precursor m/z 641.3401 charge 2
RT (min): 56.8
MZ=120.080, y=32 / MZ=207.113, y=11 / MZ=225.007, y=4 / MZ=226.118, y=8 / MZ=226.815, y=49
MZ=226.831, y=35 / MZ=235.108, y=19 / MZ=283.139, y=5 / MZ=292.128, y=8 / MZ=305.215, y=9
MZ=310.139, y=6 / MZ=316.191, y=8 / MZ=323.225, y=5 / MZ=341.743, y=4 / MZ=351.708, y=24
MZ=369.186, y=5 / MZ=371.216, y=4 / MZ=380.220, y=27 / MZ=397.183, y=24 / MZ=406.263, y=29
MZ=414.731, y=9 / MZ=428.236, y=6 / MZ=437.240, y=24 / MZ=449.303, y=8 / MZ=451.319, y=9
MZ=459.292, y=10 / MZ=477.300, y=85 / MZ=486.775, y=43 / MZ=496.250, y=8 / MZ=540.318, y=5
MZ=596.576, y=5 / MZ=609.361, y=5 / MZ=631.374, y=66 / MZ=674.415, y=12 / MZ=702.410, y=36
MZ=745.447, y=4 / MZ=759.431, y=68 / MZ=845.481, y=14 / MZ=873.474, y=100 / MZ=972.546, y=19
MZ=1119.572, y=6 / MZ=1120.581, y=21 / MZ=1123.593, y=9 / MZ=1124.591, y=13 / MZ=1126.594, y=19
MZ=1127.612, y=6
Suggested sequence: [+304.2071]-TAPGAGNVFSG
Reliability: 99%
Chemical formula: C50[13C]7H89N13[15N]2O18 | Monoisotopic mass: 1280.6686 Da | Error: -2.3 ppm | Explained intensity: 62% | Bonds covered: 7 of 10 | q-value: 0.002 | Stretches of unproven order: P3-G4, F9-G11
Matched peaks: y_3 310.139 | b_1 406.263 | b_2 477.300 | b_4 631.374 | b_5 702.410 | b_6 759.431 | b_7 873.474 | b_8 972.546 | y_3-H2O 292.128 | b_2-H2O 459.292 | a_2 449.303 | a_5 674.415 | a_7 845.481 | internal FS-CO 207.113 | internal APG 226.118 | internal FS 235.108 | internal PGAG 283.139 | internal PGAGN 397.183 | internal PGAGNV 496.250 | immonium F 120.080 | intact tag 305.215

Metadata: Digest: trypsin. The mass spectrometer was Orbitrap Fusion Lumos.